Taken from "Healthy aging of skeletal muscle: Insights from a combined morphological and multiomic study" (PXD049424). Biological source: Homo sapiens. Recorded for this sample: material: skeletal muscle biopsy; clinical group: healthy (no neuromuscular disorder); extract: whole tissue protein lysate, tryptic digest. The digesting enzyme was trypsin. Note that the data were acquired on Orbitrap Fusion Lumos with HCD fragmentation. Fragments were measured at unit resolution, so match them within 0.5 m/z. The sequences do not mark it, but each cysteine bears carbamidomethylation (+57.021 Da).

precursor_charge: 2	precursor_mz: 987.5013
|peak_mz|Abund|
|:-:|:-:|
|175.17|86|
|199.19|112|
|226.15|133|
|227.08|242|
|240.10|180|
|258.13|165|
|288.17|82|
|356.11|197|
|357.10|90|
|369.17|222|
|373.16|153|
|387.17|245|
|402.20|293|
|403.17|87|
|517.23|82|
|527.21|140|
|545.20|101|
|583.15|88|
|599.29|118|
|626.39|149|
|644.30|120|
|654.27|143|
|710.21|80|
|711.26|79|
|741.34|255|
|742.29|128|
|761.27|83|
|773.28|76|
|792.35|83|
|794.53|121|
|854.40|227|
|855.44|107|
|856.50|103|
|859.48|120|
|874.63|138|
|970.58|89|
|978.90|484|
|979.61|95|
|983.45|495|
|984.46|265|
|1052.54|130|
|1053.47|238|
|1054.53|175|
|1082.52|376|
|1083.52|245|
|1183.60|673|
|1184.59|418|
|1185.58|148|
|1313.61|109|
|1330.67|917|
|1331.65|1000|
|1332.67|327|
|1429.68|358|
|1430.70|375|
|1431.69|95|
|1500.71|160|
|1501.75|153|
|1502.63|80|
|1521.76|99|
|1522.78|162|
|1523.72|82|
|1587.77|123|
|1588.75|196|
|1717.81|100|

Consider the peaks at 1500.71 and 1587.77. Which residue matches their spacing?
The residue matching the gap of 87.06 is serine (S), residue mass 87.03.

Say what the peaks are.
{"y1 +R": 175.17, "y2 +I": 288.17, "y3 +N": 402.20, "y4 +D": 517.23, "y5 +H": 654.27, "y6 +S": 741.34, "y7 +L": 854.40, "y8 +E": 983.45, "y9 +V": 1082.52, "y10 +T": 1183.60, "y11 +F": 1330.67, "y12 +V": 1429.68, "y13 +A": 1500.71, "y14 +S": 1587.77, "y14^2": 794.53, "b2 +EK": 258.13, "b3 +E": 387.17, "b5 +SA": 545.20, "b6 +V": 644.30, "y11-NH3": 1313.61, "b2-H2O": 240.10, "b3-H2O": 369.17, "b5-H2O": 527.21, "b6-H2O": 626.39, "b7-H2O": 773.28, "precursor-H2O^2": 978.90, "y3 isotope": 403.17, "y6 isotope": 742.29, "y7 isotope": 855.44, "y8 isotope": 984.46, "y9 isotope": 1083.52, "y10 isotope": 1184.59, "y12 isotope": 1430.70, "y13 isotope": 1501.75}

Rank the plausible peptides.
EKESAVFTVELSHDNIR (almost certain, 99%)

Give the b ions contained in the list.
b2, b3, b5 and b6.

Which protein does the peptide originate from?
Titin (TTN, Q8WZ42), residues 12869 to 12885.

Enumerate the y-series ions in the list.
y1, y2, y3, y4, y5, y6, y7, y8, y9, y10, y11, y12, y13 and y14.